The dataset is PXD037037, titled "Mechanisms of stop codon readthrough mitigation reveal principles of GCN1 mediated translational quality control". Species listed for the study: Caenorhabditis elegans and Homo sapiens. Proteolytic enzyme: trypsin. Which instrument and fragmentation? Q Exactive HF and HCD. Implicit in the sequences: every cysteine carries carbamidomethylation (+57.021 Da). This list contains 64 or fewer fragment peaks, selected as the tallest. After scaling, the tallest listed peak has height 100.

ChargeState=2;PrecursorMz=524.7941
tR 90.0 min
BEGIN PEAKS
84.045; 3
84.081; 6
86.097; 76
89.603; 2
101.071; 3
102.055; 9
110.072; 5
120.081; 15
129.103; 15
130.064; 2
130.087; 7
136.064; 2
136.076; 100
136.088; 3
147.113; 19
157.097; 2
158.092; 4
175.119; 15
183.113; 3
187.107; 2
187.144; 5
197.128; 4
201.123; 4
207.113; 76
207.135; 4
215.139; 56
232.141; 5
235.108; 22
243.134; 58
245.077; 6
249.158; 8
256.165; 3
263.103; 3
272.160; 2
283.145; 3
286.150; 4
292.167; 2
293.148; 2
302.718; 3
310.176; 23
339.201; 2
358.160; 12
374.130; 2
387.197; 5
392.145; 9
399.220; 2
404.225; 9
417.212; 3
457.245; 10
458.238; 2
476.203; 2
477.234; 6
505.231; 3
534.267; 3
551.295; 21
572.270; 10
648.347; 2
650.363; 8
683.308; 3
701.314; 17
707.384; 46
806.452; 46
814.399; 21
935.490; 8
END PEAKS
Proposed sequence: LEVGVFTQR
ID confidence: secure
Lower-ranked matches: nothing close
Mods: none; Elemental formula: C47H77N13O14; Monoisotopic mass: 1047.5713 Da; Error: +2.2 ppm; Explained intensity: 49%; Bonds covered: 7 of 8; From protein: Galectin (lec-5, G5EFI4); Observed mass: 1047.574 Da; Residues whose order the peaks leave open: T7-Q8
Matched peaks:
84.045 imm. E-H2O
86.097 imm. L/I
101.071 imm. Q
102.055 imm. E
120.081 imm. F
129.103 internal-VG-CO
157.097 internal-VG
158.092 y1-NH3
175.119 y1
215.139 a2
243.134 b2
256.165 internal-VGV
286.150 y2-NH3
387.197 y3-NH3
399.220 b4
404.225 y3
534.267 y4-NH3
551.295 y4
650.363 y5
707.384 y6
806.452 y7
935.490 y8
Looks chimeric with: AYIEDFYK [z=2] - y1 147.113, b2 235.108, y2 310.176, y3 457.245, b4 477.234, y4 572.270, y5 701.314, y6 814.399